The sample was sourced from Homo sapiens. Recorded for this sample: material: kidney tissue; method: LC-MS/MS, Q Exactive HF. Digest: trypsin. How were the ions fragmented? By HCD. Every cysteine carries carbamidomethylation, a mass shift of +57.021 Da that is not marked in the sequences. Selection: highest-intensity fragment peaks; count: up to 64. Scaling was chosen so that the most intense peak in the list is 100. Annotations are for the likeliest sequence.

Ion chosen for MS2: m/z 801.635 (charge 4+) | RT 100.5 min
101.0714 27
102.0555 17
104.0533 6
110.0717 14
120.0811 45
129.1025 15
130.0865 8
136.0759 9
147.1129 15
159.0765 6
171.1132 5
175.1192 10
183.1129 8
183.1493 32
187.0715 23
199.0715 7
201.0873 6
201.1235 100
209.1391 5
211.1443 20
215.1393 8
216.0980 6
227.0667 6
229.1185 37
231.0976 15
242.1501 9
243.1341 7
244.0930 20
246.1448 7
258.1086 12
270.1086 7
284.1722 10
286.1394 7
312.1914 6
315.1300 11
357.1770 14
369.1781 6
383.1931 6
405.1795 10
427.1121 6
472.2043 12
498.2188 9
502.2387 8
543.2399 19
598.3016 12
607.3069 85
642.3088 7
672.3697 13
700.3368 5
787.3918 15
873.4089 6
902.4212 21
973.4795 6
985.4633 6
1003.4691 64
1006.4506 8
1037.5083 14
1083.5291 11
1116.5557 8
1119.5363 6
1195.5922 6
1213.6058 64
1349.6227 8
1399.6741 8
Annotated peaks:
147.1129 y1 +K
284.1722 y2 +H
672.3697 y6
787.3918 y7 +D
902.4212 y8 +D
1003.4691 y9 +T
502.2387 y9(2+)
1116.5557 y10 +I
1213.6058 y11 +P
607.3069 y11(2+)
1399.6741 y13 +GE
700.3368 y13(2+)
229.1185 b2 +DL
357.1770 b3 +Q
472.2043 b4 +D
543.2399 b5 +A
642.3088 b6 +V
129.1025 y1-H2O
130.0865 y1-NH3
985.4633 y9-H2O
1195.5922 y11-H2O
598.3016 y11-H2O(2+)
201.1235 a2
159.0765 internal DA-CO
171.1132 internal AV
183.1493 internal PI-CO
187.0715 internal DA
201.0873 internal EA
211.1443 internal PI
215.1393 internal IT
216.0980 internal QD-CO
231.0976 internal TE
242.1501 internal LQ
243.1341 internal EL
244.0930 internal QD
258.1086 internal QE
286.1394 internal DAV
312.1914 internal PIT
315.1300 internal QDA
405.1795 internal EFQ
101.0714 immonium Q
102.0555 immonium E
110.0717 immonium H
120.0811 immonium F
Match: DLQDAVTELSKEFQEAGEPITDDSTSLHK
How sure: confident, 99%
Chemical formula: C136H215N35O54; Calculated mass: 3202.5154 Da; Bonds covered: 14 of 28; Protein match: FYVE and coiled-coil domain-containing protein 1 (FYCO1, Q9BQS8); Residues: 16-44; Species: Homo sapiens; Observed mass: 3202.511 Da; Residues the ladder does not order: D1-L2, T7-A16, G17-E18, S24-L27